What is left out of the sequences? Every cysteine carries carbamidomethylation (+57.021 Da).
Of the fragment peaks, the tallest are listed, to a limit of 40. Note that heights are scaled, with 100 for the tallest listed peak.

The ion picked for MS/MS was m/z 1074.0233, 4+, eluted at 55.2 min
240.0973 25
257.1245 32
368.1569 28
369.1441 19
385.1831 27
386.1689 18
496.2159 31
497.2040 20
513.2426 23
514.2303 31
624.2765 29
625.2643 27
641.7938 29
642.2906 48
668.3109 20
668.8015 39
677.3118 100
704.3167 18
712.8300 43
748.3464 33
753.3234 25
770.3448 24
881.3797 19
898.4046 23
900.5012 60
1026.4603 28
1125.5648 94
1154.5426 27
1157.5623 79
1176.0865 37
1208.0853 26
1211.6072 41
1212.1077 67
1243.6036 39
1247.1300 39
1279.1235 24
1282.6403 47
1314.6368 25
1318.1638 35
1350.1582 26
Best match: QEQQQQQQQQAAAVAAAATPQAQSSQPQSM(ox)LDQQRELAR 0.90
Formula: C173H286N60O66S | Error: +1.2 ppm | Share of listed intensity explained: 78% | Source protein: Bromodomain-containing protein 4 (BRD4, O60885) | Residues: 1291-1329 | Organism: Homo sapiens | Measured neutral mass: 4292.064 Da
Labelled peaks:
900.5012,y7+
1157.5623,y20++
1208.0853,y21++
1243.6036,y22++
1279.1235,y23++
1314.6368,y24++
1350.1582,y25++
386.1689,b3+
514.2303,b4+
642.2906,b5+
770.3448,b6+
898.4046,b7+
1026.4603,b8+
1125.5648,y20-CH4SO++
1176.0865,y21-CH4SO++
1211.6072,y22-CH4SO++
1247.1300,y23-CH4SO++
1282.6403,y24-CH4SO++
1318.1638,y25-CH4SO++
240.0973,b2-H2O+
368.1569,b3-H2O+
369.1441,b3-NH3+
496.2159,b4-H2O+
497.2040,b4-NH3+
624.2765,b5-H2O+
625.2643,b5-NH3+
753.3234,b6-NH3+
881.3797,b7-NH3+
257.1245,int(QQ)
385.1831,int(QQQ)
513.2426,int(QQQQ)
1212.1077,y22-CH4SO++ isotope

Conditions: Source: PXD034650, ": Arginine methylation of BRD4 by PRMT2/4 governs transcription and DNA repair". Taxon: Homo sapiens. The sample: strain: HEK293T; material: Myc-BRD4 immunoprecipitate gel band; genotype: overexpression of Myc-BRD4. The peptides result from digestion with trypsin. Run on Orbitrap Fusion Lumos, fragmented with HCD.